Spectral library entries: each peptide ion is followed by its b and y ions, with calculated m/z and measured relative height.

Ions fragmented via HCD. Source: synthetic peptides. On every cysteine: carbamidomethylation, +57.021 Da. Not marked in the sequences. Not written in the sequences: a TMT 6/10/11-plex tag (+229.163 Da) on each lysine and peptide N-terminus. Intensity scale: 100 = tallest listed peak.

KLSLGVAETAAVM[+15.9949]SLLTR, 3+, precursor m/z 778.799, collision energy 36
175.119 27 y1
276.167 7 y2
294.218 6 b1^2
350.760 10 b2^2
389.251 7 y3
394.276 33 b3^2
450.818 24 b4^2
479.328 100 b5^2
502.335 10 y4
528.863 94 b6^2
564.381 87 b7^2
587.428 8 b1
589.367 17 y5
628.903 100 b8^2
679.426 70 b9^2
700.512 5 b2
714.945 53 b10^2
736.402 17 y6
750.464 65 b11^2
787.544 4 b3
799.998 16 b12^2
835.471 14 y7
873.515 5 b13^2
900.628 8 b4
906.508 20 y8
957.650 15 b5
977.545 17 y9
1056.718 16 b6
1078.593 15 y10
1127.755 8 b7
1207.635 11 y11
1256.798 8 b8
1278.672 17 y12
1357.846 4 b9
1434.762 5 y14

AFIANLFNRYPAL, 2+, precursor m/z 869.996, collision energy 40
203.139 5 y2
300.192 28 y3
301.207 100 b1
448.276 90 b2
463.255 9 y4
561.360 52 b3
619.356 8 y5
632.397 32 b4
638.872 17 b9^2
720.404 4 b10^2
733.399 4 y6
746.440 66 b5
859.524 32 b6
880.468 7 y7
993.552 5 y8
1006.592 6 b7
1107.595 7 y9
1120.635 9 b8
1178.632 14 y10
1291.716 8 y11
1438.784 6 y12
1439.800 11 b10

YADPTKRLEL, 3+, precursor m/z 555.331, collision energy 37
393.234 3 b1
464.271 3 b2
543.348 100 y7^2
567.832 1 b6^2
579.298 59 b3

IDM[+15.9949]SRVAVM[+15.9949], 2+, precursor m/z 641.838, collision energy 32
166.053 44 y1
265.122 22 y2
343.254 33 b1
424.729 22 b5^2
458.281 100 b2
474.263 11 b6^2
509.781 33 b7^2
559.315 89 b8^2
591.328 22 y5
678.360 22 y6
825.396 22 y7
940.423 11 y8

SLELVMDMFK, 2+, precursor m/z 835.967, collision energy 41
317.202 44 b1
376.276 37 y1
430.286 26 b2
500.264 1 y6^2
523.344 20 y2
559.329 100 b3
654.385 42 y3
672.413 62 b4
769.412 14 y4
771.481 32 b5
900.452 20 y5
902.522 7 b6
999.520 13 y6
1017.549 37 b7
1112.604 6 y7
1148.589 5 b8
1241.647 3 y8
1295.658 1 b9
1354.731 2 y9

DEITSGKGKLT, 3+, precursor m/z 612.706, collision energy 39
120.066 2 y1
345.197 87 b1
474.240 100 b2
502.847 4 y5^2
531.358 11 y6^2
574.874 22 y7^2
587.324 44 b3
590.407 7 y3
595.345 13 b7^2
623.856 4 b8^2
625.398 31 y8^2
647.429 23 y4
681.940 25 y9^2
688.371 24 b4
746.461 29 y10^2
775.404 12 b5
1061.708 5 y6
1148.740 6 y7
1249.788 6 y8

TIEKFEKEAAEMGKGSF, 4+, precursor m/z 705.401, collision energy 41
104.051 6 imm(M)
166.086 35 y1
253.118 10 y2
331.218 100 b1
428.233 4 y6^2
444.302 40 b2
465.805 24 b4^2
521.995 11 b7^3
539.339 22 b5^2
565.010 62 b8^3
573.345 56 b3
588.689 38 b9^3
603.860 43 b6^2
612.368 36 b10^3
655.382 42 b11^3
667.398 24 y4
699.062 15 b12^3
718.069 7 b13^3
724.419 73 y5
749.420 14 y14^3
782.489 8 b7^2
806.942 20 y11^2
830.129 10 y16^3
847.011 20 b8^2
855.460 58 y6
871.463 12 y12^2
918.048 18 b10^2
944.998 29 y13^2
982.569 26 b11^2
984.502 33 y7
1055.539 30 y8
1076.600 12 b13^2
1126.576 39 y9
1206.714 11 b6
1244.690 15 y16^2

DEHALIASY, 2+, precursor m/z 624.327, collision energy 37
182.081 8 y1
269.113 7 y2
341.672 100 b4^2
345.197 8 b1
398.214 24 b5^2
454.756 2 b6^2
474.240 23 b2
611.299 30 b3
682.336 40 b4
795.420 16 b5
908.504 2 b6

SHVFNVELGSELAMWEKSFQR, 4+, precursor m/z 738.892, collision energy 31
175.119 9 y1
277.168 14 b3^2
350.703 19 b4^2
407.724 92 b5^2
447.772 3 y5^2
454.261 30 b2
457.258 46 b6^2
521.780 62 b7^2
537.278 3 y4
553.330 27 b3
578.322 10 b8^2
606.832 4 b9^2
670.853 11 y8^2
700.398 14 b4
706.371 28 y9^2
714.870 5 b11^2
762.913 20 y10^2
806.930 6 b13^2
814.441 13 b5
827.435 14 y11^2
870.951 26 y12^2
899.461 100 y13^2
913.509 8 b6
956.003 63 y14^2
1020.525 52 y15^2
1042.552 9 b7
1070.059 12 y16^2
1127.080 7 y17^2

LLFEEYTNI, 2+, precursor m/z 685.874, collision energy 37
132.102 6 y1
246.145 11 y2
343.254 28 b1
347.193 2 y3
456.338 44 b2
603.407 41 b3
732.449 63 b4
861.492 100 b5
1024.555 18 b6
1125.603 4 b7

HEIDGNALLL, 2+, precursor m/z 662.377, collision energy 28
245.186 8 y2
448.227 23 b6^2
483.746 100 b7^2
540.288 21 b8^2
596.830 2 b9^2
609.356 1 b3
724.383 1 b4
895.447 1 b6
966.484 8 b7
1079.568 8 b8

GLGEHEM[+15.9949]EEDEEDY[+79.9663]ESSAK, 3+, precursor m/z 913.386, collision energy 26
362.203 8 b5^2
376.276 63 y1
426.724 19 b6^2
447.313 47 y2
500.242 42 b7^2
534.345 69 y3
564.763 41 b8^2
586.340 20 b4
621.377 99 y4
629.285 57 b9^2
686.798 100 b10^2
723.399 25 b5
750.419 66 y5
751.319 90 b11^2
815.841 92 b12^2
852.441 14 b6
873.354 96 b13^2
993.449 44 y6
994.869 70 b14^2
1008.379 11 y14^2
1059.390 84 b15^2
1076.909 14 y15^2
1102.906 27 b16^2
1108.476 53 y7
1146.422 8 b17^2
1181.941 12 b18^2
1237.519 16 y8
1366.561 20 y9
1481.588 16 y10